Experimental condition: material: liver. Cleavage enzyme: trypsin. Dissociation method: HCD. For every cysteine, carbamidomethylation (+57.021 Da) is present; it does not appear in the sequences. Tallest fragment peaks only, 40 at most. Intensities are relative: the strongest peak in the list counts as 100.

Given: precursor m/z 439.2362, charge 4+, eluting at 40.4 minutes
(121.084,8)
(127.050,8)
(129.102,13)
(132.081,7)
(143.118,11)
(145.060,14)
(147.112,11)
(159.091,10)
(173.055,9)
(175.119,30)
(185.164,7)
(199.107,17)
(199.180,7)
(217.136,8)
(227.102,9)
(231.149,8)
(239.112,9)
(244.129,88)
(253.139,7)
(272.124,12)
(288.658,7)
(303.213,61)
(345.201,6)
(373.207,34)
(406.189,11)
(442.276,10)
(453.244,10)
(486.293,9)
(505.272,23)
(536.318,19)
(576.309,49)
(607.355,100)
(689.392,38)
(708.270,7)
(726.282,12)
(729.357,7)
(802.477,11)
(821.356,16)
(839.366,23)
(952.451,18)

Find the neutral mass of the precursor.
Subtract 1.00728 from the m/z and multiply the result by 4: 1752.916 Da.

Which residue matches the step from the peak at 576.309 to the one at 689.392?
For a gap of 113.083, the match is leucine or isoleucine (L/I), with residue mass 113.084.

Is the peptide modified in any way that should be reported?
Yes, it has deamidation on N2.

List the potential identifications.
IN[+0.9840]GEWHTIILASDKR, 95%

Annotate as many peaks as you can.
  159.091 imm(W)
  175.119 y1
  253.139 y4^2+
  288.658 y5^2+
  303.213 y2
  345.201 y6^2+
  505.272 y4
  576.309 y5
  689.392 y6
  802.477 y7
  821.356 b7-H2O
  839.366 b7
  952.451 b8